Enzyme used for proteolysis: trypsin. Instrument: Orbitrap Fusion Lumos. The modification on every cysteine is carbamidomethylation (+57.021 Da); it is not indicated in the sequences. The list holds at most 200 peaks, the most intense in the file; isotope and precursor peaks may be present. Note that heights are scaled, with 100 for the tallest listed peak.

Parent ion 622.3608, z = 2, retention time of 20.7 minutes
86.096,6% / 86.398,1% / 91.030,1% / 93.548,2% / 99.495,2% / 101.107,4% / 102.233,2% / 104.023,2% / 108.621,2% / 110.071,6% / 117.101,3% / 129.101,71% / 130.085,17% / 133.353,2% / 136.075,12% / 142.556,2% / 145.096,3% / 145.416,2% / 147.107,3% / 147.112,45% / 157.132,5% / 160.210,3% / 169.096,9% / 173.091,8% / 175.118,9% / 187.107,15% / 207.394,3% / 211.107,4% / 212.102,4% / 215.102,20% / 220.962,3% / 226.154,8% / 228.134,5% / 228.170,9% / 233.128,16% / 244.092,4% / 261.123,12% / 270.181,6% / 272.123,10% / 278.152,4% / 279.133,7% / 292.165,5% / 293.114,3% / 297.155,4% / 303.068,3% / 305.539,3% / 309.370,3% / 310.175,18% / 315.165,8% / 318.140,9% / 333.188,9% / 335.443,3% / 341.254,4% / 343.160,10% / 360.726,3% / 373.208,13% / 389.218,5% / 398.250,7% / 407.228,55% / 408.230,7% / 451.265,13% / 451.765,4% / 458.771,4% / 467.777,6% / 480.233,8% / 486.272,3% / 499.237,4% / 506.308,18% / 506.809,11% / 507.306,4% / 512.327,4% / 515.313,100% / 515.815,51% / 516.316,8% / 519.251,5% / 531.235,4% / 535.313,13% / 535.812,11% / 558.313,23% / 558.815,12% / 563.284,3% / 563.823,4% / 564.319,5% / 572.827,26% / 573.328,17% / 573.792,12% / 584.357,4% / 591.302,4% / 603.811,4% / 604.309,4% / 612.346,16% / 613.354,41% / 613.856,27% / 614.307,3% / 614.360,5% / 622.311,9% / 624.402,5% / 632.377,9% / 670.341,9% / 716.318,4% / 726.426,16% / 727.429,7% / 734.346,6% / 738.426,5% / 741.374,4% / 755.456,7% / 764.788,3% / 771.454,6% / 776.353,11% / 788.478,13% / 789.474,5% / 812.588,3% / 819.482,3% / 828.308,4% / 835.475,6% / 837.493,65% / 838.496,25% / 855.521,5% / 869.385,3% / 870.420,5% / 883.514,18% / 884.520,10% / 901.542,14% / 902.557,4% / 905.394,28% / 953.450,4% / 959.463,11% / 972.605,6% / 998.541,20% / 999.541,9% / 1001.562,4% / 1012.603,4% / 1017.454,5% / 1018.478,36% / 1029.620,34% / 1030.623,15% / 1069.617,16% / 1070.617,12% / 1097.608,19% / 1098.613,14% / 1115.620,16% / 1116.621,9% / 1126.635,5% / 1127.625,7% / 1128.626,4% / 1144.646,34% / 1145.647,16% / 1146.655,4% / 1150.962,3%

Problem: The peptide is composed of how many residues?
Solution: 11 residues.

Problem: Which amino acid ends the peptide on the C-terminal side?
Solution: Lysine, written K.

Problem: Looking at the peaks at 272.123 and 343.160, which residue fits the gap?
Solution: Measured gap 71.037 versus residue mass 71.037: a match to alanine (A).

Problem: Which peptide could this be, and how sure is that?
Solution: VDGAIRPKPYK
Confidence in the match: very strong

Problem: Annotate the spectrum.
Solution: imm L/I at 86.096, imm K at 101.107, y1-H2O at 129.101, y1-NH3 at 130.085, imm Y at 136.075, y1 at 147.112, a2 at 187.107, b2 at 215.102, int. PK at 226.154, int. PY-CO at 233.128, int. DGA at 244.092, int. PY at 261.123, b3 at 272.123, y2-H2O at 292.165, y2 at 310.175, a4 at 315.165, b4 at 343.160, y3-H2O at 389.218, int. GAIR at 398.250, y3 at 407.228, y3 iso1 at 408.230, b9-H2O^2+ at 458.771, b9^2+ at 467.777, int. PKPY at 486.272, y9^2+ at 515.313, y9^2+ iso1 at 515.815, y9^2+ iso2 at 516.316, y10-H2O^2+ at 563.823, y10-NH3^2+ at 564.319, y10^2+ at 572.827, y10^2+ iso1 at 573.328, b6 at 612.346, prec-H2O^2+ at 613.354, prec-H2O^2+ iso1 at 613.856, prec-H2O^2+ iso2 at 614.360, y5 at 632.377, y6-NH3 at 771.454, y6 at 788.478, y6 iso1 at 789.474, b8-H2O at 819.482, b8 at 837.493, b8 iso1 at 838.496, y8 at 972.605, y9 at 1029.620, y9 iso1 at 1030.623, a10 at 1069.617, a10 iso1 at 1070.617, b10 at 1097.608, b10 iso1 at 1098.613, y10-H2O at 1126.635, y10-NH3 at 1127.625, y10-NH3 iso1 at 1128.626, y10 at 1144.646, y10 iso1 at 1145.647, y10 iso2 at 1146.655

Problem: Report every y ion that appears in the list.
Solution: y1, y2, y3, y5, y6, y8, y9 and y10.

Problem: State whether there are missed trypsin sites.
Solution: There are none.

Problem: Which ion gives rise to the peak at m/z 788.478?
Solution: Peak m/z 788.478 -> y6: the last 6 residues (RPKPYK), charge 1+.

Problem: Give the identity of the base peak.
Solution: You are looking at y9^2+ at m/z 515.313, which corresponds to the last 9 residues (GAIRPKPYK), charge 2+.